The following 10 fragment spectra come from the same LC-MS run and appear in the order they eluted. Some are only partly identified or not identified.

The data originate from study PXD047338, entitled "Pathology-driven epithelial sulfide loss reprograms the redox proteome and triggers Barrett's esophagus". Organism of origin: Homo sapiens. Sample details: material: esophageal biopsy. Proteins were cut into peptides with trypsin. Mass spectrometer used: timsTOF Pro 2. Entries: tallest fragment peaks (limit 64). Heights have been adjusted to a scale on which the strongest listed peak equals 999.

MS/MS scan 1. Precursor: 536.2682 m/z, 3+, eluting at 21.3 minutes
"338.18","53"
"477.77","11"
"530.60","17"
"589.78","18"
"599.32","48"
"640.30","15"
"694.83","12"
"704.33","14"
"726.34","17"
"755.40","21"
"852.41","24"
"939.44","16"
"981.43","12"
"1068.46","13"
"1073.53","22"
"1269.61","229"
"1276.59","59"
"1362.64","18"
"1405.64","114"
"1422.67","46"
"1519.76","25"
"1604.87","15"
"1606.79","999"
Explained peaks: 338.18 y_2 +YR, 852.41 y_6, 981.43 y_7 +E, 1422.67 y_11, 755.40 b_7, 1269.61 b_11, 1276.59 y_10-NH3, 1405.64 y_11-NH3, 530.60 prec-NH3^3, 1606.79 prec
Top candidate: AIEVGRENREDYR
ID confidence: very likely
Lower-ranked matches: none

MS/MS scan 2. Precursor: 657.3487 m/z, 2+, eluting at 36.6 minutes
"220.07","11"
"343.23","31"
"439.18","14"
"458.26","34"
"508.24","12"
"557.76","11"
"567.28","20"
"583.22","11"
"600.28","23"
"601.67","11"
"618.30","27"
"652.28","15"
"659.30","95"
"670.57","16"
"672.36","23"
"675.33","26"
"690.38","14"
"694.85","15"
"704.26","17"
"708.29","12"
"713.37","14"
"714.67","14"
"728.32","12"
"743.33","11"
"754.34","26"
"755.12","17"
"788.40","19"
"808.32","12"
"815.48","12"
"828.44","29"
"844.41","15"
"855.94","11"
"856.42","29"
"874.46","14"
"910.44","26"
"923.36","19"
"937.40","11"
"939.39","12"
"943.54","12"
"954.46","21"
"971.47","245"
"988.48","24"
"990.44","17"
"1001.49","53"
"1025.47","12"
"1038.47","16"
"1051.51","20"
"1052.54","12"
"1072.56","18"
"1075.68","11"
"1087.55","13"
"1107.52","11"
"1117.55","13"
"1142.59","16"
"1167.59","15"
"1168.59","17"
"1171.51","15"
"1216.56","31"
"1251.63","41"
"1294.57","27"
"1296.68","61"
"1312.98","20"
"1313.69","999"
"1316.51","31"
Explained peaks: 343.23 y_3 +PVK, 458.26 y_4 +D, 1001.49 y_9, 971.47 b_9, 1167.59 b_11 +PV, 954.46 b_9-NH3, 1051.51 b_10-NH3, 1313.69 prec, 1168.59 b_11 13C
Top candidate: GRVPFNGQDPVK
ID confidence: very likely
Lower-ranked matches: none

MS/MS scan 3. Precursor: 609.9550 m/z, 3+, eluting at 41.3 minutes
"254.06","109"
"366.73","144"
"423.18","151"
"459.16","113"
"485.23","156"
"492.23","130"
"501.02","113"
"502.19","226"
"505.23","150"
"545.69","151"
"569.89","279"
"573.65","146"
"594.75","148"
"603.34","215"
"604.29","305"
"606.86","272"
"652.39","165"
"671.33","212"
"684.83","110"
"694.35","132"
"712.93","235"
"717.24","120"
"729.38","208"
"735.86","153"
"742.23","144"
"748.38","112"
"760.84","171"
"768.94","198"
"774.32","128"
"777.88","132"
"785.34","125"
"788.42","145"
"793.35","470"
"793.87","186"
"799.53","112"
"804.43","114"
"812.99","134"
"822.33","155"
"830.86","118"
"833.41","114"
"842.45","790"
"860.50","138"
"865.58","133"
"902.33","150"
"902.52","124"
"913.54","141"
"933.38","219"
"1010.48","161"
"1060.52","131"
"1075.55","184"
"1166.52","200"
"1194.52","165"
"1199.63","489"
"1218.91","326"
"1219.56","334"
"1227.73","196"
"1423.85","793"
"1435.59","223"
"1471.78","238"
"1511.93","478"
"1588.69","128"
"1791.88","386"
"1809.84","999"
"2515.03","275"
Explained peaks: 1075.55 y_8, 671.33 y_10^2 +EH, 735.86 y_11^2 +E, 793.35 y_12^2 +D, 842.45 y_6-H2O, 822.33 b_7-H2O, 604.29 prec-NH3^3
Top candidate: ELDEEHSQELKEWR
ID confidence: very likely
Lower-ranked matches: none

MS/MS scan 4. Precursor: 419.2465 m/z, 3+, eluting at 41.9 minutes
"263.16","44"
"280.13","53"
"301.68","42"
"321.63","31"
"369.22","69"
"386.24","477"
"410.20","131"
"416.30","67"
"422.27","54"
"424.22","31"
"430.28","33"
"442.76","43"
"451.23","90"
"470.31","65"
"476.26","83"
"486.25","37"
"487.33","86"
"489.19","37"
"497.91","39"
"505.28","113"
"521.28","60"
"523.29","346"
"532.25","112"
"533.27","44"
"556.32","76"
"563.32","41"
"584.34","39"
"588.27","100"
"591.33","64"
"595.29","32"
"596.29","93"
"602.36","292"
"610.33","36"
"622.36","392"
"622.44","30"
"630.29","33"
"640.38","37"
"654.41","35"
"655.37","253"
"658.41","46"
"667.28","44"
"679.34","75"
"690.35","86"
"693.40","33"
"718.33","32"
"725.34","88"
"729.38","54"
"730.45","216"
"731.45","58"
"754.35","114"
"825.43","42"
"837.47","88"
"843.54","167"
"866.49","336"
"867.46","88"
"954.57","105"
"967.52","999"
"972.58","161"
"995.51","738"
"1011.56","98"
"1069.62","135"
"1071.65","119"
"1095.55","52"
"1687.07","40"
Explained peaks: 416.30 y_3 +LKR, 487.33 y_4 +A, 602.36 y_5 +D, 301.68 y_5^2, 730.45 y_6 +K, 843.54 y_7 +L, 422.27 y_7^2, 972.58 y_8 +E, 1069.62 y_9 +P, 470.31 y_4-NH3, 584.34 y_5-H2O, 954.57 y_8-H2O
Top candidate: SVPELKDALKR
ID confidence: near certain
Lower-ranked matches: none

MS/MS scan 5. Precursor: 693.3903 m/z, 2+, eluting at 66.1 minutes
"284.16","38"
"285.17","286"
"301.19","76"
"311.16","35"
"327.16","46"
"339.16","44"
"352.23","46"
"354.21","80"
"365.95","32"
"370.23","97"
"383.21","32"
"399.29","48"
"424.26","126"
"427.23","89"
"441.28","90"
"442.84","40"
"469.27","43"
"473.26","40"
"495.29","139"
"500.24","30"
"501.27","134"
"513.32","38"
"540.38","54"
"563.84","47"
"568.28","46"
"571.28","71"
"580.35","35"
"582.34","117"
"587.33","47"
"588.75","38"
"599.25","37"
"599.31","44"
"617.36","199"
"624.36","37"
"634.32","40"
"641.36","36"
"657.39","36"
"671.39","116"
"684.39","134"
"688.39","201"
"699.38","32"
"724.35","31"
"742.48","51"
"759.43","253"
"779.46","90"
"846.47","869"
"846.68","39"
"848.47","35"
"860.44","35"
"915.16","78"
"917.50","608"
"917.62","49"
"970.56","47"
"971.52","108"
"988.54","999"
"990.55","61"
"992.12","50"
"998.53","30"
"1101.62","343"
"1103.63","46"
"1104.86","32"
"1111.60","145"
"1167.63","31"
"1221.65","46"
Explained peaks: 617.36 y_6, 688.39 y_7 +A, 759.43 y_8 +A, 846.47 y_9 +S, 917.50 y_10 +A, 988.54 y_11 +A, 1101.62 y_12 +I, 469.27 b_5, 301.19 y_3-H2O, 971.52 y_11-NH3, 1221.65 b_14-H2O, 441.28 a_5, 684.39 prec-H2O^2
Top candidate: GLNIAASAAVQAATK
ID confidence: near certain
Lower-ranked matches: none

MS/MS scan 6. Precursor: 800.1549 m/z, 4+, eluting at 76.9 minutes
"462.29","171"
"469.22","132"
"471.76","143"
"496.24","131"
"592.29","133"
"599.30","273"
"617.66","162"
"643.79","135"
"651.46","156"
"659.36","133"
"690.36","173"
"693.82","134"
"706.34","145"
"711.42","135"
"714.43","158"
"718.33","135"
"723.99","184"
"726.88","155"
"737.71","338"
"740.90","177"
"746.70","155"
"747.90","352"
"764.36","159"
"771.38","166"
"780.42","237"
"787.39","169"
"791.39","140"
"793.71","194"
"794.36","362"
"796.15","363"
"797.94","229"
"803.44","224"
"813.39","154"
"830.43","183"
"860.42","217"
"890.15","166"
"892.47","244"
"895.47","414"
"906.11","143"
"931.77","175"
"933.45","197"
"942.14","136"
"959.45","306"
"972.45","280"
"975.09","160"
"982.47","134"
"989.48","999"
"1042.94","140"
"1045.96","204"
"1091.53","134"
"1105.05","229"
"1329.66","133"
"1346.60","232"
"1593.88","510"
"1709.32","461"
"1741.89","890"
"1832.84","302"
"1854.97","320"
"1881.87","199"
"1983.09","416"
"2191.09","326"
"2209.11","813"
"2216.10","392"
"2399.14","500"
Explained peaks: 747.90 y_12^2, 1593.88 y_13 +V, 2209.11 y_18, 1105.05 y_18^2, 860.42 b_8, 989.48 b_9 +E, 2191.09 y_18-H2O, 972.45 b_9-NH3, 794.36 b_14-NH3^2
Top candidate: KLNFNGEGEPEELM(ox)VDNWRPAQPLKNR
ID confidence: toss-up
Lower-ranked matches: none

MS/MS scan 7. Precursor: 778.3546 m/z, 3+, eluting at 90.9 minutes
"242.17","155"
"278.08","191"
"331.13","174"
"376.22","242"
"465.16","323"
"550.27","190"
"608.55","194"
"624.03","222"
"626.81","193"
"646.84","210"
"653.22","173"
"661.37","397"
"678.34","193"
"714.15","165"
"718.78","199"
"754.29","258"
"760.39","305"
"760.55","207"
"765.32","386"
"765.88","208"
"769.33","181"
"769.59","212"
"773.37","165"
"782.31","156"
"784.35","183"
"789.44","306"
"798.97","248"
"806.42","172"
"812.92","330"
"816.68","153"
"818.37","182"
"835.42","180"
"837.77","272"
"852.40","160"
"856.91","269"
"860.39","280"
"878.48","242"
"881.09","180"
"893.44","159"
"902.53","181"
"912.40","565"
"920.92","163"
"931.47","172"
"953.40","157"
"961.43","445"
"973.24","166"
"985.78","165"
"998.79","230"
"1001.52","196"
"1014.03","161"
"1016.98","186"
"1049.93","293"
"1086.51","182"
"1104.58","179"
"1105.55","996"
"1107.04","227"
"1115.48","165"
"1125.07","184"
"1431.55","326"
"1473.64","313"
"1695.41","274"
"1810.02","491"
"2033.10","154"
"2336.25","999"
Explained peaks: 376.22 y_3 +TQK, 789.44 y_7, 902.53 y_8 +L, 1104.58 y_10 +SD, 765.32 b_6, 1431.55 b_12
Top candidate: EM(ox)VEM(ox)LFSDDSDLQLATTQK
ID confidence: very likely
Lower-ranked matches: none

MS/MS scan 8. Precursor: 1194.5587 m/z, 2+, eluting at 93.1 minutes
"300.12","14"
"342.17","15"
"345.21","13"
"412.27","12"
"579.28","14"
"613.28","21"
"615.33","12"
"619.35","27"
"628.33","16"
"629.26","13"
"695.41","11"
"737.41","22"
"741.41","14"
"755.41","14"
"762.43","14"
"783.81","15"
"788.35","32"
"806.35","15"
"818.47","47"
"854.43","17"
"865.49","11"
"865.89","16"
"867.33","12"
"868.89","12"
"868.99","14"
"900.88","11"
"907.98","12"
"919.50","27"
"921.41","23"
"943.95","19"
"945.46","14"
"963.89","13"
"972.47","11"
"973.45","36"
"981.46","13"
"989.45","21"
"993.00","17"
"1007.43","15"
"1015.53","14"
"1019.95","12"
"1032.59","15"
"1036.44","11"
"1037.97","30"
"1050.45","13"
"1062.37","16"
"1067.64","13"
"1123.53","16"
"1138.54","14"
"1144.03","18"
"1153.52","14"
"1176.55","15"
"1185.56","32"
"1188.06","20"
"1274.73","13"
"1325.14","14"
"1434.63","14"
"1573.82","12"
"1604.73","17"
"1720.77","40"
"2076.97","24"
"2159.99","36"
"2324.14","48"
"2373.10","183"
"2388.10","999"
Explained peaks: 345.21 y_3 +TPK, 818.47 y_8, 919.50 y_9 +T, 1032.59 y_10 +L, 972.47 y_18^2, 2159.99 y_20 +TD, 806.35 b_7, 788.35 b_7-H2O, 1185.56 prec-H2O^2, 2388.10 prec
Top candidate: DLTDTLM(ox)DNM(ox)SSLTSLSVSTPK
ID confidence: very likely
Lower-ranked matches: none

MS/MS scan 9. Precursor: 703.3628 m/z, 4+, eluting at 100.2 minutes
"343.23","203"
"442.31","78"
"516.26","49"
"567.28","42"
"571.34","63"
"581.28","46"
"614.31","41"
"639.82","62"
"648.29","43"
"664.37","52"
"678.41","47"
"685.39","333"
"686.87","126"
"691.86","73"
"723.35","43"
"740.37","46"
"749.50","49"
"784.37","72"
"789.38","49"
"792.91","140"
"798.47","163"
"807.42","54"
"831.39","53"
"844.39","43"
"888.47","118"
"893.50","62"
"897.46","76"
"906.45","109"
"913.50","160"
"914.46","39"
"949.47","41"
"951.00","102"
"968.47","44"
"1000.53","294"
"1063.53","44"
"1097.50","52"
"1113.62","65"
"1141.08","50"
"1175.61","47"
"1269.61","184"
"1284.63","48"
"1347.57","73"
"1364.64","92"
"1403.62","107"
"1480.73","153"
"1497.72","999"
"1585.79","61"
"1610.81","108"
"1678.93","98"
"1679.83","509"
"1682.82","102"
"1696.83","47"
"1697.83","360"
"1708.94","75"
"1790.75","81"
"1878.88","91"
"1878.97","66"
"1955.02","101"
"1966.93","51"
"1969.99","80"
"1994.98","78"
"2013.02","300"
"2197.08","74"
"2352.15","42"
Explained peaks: 343.23 y_3 +PVK, 442.31 y_4 +V, 571.34 y_5 +E, 685.39 y_6 +N, 798.47 y_7 +L, 913.50 y_8 +D, 1000.53 y_9 +S, 1113.62 y_10 +L, 1269.61 b_12, 691.86 b_13^2 +L, 1497.72 b_14 +D, 1610.81 b_15 +L, 1697.83 b_16 +S, 949.47 b_18^2 +LS, 2013.02 b_19 +D, 1063.53 b_20^2 +L, 1480.73 b_14-NH3, 740.37 b_14-H2O^2, 1679.83 b_16-H2O, 897.46 b_17-NH3^2, 1994.98 b_19-H2O, 2352.15 b_22-NH3
Top candidate: GGNLRDKLDGNELDLSLSDLNEVPVK
ID confidence: very likely
Lower-ranked matches: none

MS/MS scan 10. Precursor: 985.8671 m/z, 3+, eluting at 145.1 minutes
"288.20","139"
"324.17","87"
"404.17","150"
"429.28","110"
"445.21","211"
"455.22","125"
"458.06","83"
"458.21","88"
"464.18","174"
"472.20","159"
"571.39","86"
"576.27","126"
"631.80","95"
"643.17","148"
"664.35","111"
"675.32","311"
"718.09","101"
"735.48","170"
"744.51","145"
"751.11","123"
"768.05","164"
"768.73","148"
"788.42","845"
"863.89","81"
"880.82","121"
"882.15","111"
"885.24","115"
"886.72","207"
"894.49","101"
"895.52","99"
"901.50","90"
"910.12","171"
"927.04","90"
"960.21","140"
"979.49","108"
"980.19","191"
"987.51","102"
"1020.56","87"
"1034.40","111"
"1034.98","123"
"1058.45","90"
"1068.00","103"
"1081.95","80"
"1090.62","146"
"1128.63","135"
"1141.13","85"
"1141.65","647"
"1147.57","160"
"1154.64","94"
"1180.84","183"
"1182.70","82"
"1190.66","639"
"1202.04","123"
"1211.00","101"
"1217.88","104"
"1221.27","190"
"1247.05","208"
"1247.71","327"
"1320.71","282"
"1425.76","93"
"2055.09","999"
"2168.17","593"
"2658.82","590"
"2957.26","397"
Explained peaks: 2055.09 y_18, 2168.17 y_19 +L, 1141.13 y_20^2 +L, 1190.66 y_21^2 +V, 1320.71 y_23^2 +M(ox)I, 880.82 y_23^3, 576.27 b_5, 788.42 b_7 +VL, 901.50 b_8 +L, 980.19 prec-NH3^3, 472.20 int. NEID
Top candidate: DLSM(ox)IVLLPNEIDGLQKLEEKLTAEK
ID confidence: toss-up
Lower-ranked matches: none